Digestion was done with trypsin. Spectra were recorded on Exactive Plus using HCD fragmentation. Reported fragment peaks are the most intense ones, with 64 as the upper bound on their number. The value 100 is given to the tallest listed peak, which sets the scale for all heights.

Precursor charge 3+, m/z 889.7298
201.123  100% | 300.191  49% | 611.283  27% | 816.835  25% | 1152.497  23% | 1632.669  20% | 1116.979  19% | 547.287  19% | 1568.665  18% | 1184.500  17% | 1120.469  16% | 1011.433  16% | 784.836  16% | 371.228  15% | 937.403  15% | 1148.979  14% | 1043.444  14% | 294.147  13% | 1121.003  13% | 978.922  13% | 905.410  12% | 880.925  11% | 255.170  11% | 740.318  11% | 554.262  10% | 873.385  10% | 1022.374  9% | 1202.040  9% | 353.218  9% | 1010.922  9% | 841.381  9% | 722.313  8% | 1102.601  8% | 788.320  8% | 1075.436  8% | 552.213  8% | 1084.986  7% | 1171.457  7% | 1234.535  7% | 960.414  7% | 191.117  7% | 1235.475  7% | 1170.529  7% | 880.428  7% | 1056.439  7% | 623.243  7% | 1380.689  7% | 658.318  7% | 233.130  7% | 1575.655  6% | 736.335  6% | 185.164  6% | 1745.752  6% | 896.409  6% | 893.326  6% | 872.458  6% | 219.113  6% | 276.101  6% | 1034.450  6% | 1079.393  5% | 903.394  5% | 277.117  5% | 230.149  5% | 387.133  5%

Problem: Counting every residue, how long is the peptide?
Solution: Residue count: 24.

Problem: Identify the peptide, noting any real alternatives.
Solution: SLVAFEM[Oxidation]GAIGPDKDC[Carbamidomethyl]GYEGPYM[Oxidation]K - 99%

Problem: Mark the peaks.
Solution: 191.12 AF-28 internal, 201.12 b_2, 219.11 AF internal, 230.15 y_2-64, 276.10 M[Oxidation]GA internal, 277.12 y_2-17, 294.15 y_2, 300.19 b_3, 353.22 b_4-18, 371.23 b_4, 547.29 y_5-64, 552.21 y_9-17^2, 554.26 y_4, 611.28 y_5, 722.31 y_6-18, 740.32 y_6, 784.84 y_14-64^2, 788.32 y_13^2, 816.84 y_14^2, 841.38 y_15-64^2, 873.39 y_15^2, 896.41 y_8-64, 903.39 y_7, 905.41 y_17-64^2, 937.40 y_17^2, 960.41 y_8, 978.92 y_18-64^2, 1010.92 y_18^2, 1011.43 y_18^2 M+1, 1043.44 y_19-64^2, 1056.44 y_9-64, 1075.44 y_19^2, 1116.98 y_20-64^2, 1148.98 y_20^2, 1152.50 y_21-64^2, 1184.50 y_21^2, 1235.48 y_10, 1568.67 y_14-64, 1575.66 y_13, 1632.67 y_14, 1745.75 y_15

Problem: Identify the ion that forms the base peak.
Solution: m/z 201.123 is assigned as b_2, that is, the first 2 residues (SL), charge 1+.